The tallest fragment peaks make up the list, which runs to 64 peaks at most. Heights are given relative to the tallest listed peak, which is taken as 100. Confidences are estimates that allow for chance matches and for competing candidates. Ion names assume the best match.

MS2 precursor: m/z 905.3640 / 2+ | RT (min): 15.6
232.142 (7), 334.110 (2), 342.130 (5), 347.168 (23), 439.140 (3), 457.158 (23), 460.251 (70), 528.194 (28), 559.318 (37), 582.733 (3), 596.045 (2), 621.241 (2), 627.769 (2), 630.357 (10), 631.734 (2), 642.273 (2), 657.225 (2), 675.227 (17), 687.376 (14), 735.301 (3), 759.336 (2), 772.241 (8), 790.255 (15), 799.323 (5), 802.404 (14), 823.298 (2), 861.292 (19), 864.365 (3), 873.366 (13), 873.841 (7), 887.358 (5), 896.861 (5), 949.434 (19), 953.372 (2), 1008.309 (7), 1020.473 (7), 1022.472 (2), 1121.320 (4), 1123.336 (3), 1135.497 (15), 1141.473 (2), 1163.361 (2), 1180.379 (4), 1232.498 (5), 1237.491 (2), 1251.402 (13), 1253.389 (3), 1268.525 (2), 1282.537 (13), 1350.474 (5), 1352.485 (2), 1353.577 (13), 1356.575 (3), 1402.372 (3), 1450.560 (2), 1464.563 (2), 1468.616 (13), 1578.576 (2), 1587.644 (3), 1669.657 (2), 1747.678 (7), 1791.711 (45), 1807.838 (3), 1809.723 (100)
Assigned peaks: y2 (232.142) | y3 (347.168) | y4 (460.251) | y5 (559.318) | y6 (630.357) | b6-H2O (657.225) | b6 (675.227) | y7 (687.376) | b7-H2O (772.241) | b7 (790.255) | y8 (802.404) | b8 (861.292) | precursor-CH4SO++ (873.366) | precursor-NH3++ (896.861) | y9 (949.434) | b9 (1008.309) | y10 (1020.473) | b10 (1123.336) | y11 (1135.497) | b11 (1180.379) | b12 (1251.402) | b13 (1350.474) | b15 (1578.576) | precursor (1809.723)
Sequence: (ac)-DAEDAMDAM(ox)DGAVLDGR (prob. 0.80) / anything else (prob. 0.20)

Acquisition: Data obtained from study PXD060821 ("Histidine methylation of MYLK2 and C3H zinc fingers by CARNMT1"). The study covers Caenorhabditis elegans and Homo sapiens. Recorded for this sample: strain: Flp-In T-REx 293 (HEK293-derived). Digested with trypsin. For these measurements the instrument was timsTOF Pro.